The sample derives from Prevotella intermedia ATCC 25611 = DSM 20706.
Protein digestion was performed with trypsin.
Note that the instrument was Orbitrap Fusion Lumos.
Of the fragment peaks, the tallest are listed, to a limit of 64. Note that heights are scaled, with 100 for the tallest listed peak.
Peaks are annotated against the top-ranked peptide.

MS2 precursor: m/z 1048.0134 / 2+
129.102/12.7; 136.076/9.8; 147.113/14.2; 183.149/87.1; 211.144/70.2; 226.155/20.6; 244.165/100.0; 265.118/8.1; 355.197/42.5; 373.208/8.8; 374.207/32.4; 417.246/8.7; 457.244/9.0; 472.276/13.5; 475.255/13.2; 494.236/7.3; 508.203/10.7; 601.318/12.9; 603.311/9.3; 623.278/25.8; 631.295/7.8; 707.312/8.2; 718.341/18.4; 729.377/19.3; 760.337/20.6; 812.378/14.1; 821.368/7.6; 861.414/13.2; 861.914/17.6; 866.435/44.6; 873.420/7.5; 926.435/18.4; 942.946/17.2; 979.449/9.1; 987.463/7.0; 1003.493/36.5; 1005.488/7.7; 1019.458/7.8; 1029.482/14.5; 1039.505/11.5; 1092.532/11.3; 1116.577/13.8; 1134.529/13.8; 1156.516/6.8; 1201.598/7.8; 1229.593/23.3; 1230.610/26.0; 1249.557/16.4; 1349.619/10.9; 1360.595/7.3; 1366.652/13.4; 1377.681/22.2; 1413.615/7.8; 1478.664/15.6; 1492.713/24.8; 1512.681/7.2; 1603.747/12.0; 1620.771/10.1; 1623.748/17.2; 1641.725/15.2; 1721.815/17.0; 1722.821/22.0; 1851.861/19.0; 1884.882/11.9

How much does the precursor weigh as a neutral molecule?
2094.012 Da [(m/z − 1.00728) × 2].

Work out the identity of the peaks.
244.165: y2; 183.149: a2; 211.144: b2; 866.435: y7; 355.197: y3-18; 1003.493: y8; 374.207: b3; 1230.610: y10; 1492.713: y12; 1229.593: b10; 1377.681: y11; 1722.821: b14; 226.155: y2-18; 729.377: y6; 1851.861: b15; 718.341: b6; 926.435: b15(2+); 861.914: b14(2+); 942.946: y15(2+); 1623.748: b13; 1721.815: y14; 147.113: y1; 812.378: b13(2+); 1116.577: y9; 472.276: y4; 1366.652: b11; 475.255: b4; 861.414: y14(2+); 601.318: y5; 129.102: y1-18; 1603.747: y13-17; 1884.882: y15; 1039.505: parent-17(2+); 1092.532: b9; 1349.619: b11-17; 508.203: int YTQD; 1620.771: y13; 136.076: immonium Y; 603.311: b5; 979.449: b8; 457.244: b4-18; 373.208: y3; 265.118: int YT; 1201.598: a10; 494.236: int HQEV

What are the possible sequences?
#1 PIYTQDFNLHHQEVEPK	very strong

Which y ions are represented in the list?
y1, y2, y3, y4, y5, y6, y7, y8, y9, y10, y11, y12, y13, y14 and y15.